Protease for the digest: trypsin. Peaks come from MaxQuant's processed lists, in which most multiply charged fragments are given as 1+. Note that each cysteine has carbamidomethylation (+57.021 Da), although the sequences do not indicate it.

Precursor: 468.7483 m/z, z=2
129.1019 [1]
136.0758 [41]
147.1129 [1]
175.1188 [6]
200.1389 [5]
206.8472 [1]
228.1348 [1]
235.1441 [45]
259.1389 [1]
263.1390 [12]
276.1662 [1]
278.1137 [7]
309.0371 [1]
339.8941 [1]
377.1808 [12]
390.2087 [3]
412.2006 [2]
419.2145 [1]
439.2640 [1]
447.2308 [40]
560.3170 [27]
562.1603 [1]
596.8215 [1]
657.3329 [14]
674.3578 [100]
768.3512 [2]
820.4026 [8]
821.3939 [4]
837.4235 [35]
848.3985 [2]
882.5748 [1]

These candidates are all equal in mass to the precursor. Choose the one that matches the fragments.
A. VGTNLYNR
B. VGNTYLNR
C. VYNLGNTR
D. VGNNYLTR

VYNLGNTR (C). Tally of matched b and y ions: 3 for A, 3 for B, 10 for C and 4 for D.

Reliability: confident
Fragment annotation: 175.12 y1+ +R; 276.17 y2+ +T; 390.21 y3+ +N; 447.23 y4+ +G; 560.32 y5+ +L; 674.36 y6+ +N; 837.42 y7+ +Y; 419.21 y7++; 263.14 b2+ +VY; 377.18 b3+ +N; 259.14 y2-NH3+; 657.33 y6-NH3+; 235.14 a2+; 200.14 internal NL-CO; 228.13 internal NL; 278.11 internal YN; 136.08 immonium Y